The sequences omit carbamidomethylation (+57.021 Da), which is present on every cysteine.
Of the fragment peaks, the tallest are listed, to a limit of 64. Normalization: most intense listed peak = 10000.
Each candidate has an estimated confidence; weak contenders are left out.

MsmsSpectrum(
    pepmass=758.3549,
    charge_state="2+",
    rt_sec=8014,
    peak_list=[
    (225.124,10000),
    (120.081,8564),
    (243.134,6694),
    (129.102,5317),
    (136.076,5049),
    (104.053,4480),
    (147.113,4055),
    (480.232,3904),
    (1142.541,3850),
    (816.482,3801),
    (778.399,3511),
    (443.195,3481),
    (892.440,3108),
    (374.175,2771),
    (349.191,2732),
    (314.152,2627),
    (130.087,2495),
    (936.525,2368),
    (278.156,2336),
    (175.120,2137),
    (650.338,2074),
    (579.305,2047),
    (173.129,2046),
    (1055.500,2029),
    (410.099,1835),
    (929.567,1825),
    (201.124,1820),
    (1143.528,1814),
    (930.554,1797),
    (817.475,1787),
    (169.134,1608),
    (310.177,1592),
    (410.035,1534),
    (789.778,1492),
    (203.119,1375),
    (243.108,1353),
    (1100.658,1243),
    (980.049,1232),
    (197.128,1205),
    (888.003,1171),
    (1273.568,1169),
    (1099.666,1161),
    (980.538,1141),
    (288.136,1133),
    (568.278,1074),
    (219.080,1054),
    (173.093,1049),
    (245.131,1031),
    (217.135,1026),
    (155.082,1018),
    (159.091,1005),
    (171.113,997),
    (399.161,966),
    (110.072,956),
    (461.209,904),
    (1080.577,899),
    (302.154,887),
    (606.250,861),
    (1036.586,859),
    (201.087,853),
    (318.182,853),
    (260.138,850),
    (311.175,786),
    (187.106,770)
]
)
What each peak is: 147.113 y1 +K | 278.156 y2 +M | 349.191 y3 +A | 480.232 y4 +M | 579.305 y5 +V | 650.338 y6 +A | 778.399 y8 +GA | 892.440 y9 +N | 1055.500 y10 +Y | 1142.541 y11 +S | 1273.568 y12 +M | 243.134 b2 +[+42.0106]-SI | 374.175 b3 +M | 461.209 b4 +S | 129.102 y1-H2O | 130.087 y1-NH3 | 225.124 b2-H2O | 443.195 b4-H2O | 171.113 int(AV) | 219.080 int(MS) | 243.108 int(NGA) | 245.131 int(IM) | 302.154 int(AVM) | 104.053 imm(M) | 136.076 imm(Y)
First choice: [+42.0106]-SIMSYNGAAVMAMK
Probability: 0.99
Explained intensity: 55%
Bond coverage: 11 of 13
Residues whose order the peaks leave open: S1-I2, G7-A8

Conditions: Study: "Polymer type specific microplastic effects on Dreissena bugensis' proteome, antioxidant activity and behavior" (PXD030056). Species of origin: Dreissena rostriformis bugensis. Sample details: material: digestive gland. The peptides come from proteins digested with trypsin. Instrument for these spectra: Q Exactive HF-X.